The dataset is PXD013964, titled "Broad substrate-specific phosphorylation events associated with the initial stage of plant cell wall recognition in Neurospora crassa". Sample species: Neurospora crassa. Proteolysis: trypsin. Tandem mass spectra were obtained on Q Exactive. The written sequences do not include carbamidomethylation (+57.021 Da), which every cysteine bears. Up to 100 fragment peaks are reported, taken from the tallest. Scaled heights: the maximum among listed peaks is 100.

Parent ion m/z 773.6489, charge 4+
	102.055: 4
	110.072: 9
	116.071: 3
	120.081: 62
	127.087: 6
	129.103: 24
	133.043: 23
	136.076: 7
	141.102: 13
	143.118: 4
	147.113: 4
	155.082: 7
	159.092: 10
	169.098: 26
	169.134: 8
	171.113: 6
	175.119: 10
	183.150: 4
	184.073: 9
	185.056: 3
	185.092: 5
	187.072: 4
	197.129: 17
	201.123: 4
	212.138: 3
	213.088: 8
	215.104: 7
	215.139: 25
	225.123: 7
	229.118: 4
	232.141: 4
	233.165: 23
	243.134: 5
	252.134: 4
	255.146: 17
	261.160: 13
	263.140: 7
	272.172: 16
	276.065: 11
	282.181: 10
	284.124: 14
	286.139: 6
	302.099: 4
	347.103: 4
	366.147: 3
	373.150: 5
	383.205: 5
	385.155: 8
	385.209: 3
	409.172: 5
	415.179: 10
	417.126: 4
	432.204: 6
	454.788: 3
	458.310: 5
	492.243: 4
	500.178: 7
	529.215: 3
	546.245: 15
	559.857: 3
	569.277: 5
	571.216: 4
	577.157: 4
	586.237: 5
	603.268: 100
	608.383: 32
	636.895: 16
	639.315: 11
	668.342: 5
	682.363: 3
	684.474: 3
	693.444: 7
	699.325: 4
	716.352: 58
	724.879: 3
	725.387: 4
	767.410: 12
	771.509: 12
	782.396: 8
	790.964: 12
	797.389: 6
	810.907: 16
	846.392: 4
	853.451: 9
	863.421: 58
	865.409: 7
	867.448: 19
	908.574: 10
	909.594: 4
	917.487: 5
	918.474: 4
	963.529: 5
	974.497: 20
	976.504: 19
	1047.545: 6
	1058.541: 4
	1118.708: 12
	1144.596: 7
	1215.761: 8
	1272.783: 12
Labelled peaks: [(175.119, "y(1) +R"), (272.172, "y(2) +P"), (432.204, "y(3) +C"), (546.245, "y(4) +N"), (603.268, "y(5) +G"), (716.352, "y(6) +I"), (863.421, "y(7) +F"), (976.504, "y(8) +L"), (1047.545, "y(9) +A"), (1144.596, "y(10) +P"), (492.243, "b(4)"), (639.315, "b(5) +F"), (767.410, "b(6) +K"), (963.529, "b(8) +PV"), (668.342, "b(11)++ +WGE"), (724.879, "b(12)++ +I"), (782.396, "b(13)++ +D"), (810.907, "b(14)++ +G"), (867.448, "b(15)++ +L"), (974.497, "b(17)++ +VD"), (1058.541, "b(19)++ +PA"), (255.146, "y(2)-NH3"), (415.179, "y(3)-NH3"), (529.215, "y(4)-NH3"), (586.237, "y(5)-NH3"), (699.325, "y(6)-NH3"), (846.392, "y(7)-NH3"), (141.102, "internal-PA-CO"), (143.118, "internal-GL-CO"), (169.098, "internal-PA"), (169.134, "internal-PV-CO"), (171.113, "internal-GL"), (185.092, "internal-DP-CO"), (187.072, "internal-GE"), (197.129, "internal-PV"), (201.123, "internal-ID-CO"), (213.088, "internal-DP"), (215.104, "internal-VD"), (215.139, "internal-EI-CO"), (225.123, "internal-EI-H2O"), (229.118, "internal-ID"), (233.165, "internal-LF-CO"), (243.134, "internal-EI"), (261.160, "internal-LF"), (282.181, "internal-PAL"), (284.124, "internal-DPA"), (286.139, "internal-IDG"), (373.150, "internal-WGE"), (383.205, "internal-PVW"), (385.209, "internal-DGLV"), (102.055, "E immonium"), (120.081, "F immonium"), (133.043, "C(cam) immonium"), (159.092, "W immonium"), (725.387, "b(12)++ M+1")]
Proposed sequence: KSEFFKPVWGEIDGLVDPALFIGNCPR (prob. 0.99)
Modified residues: only the fixed ones
Mass error: +0.9 ppm
Matched intensity: 70%
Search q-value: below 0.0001
Source protein: Adenylosuccinate lyase (ad-4, Q7SBI4)
Protein positions: 425-451
Measured neutral mass: 3090.566 Da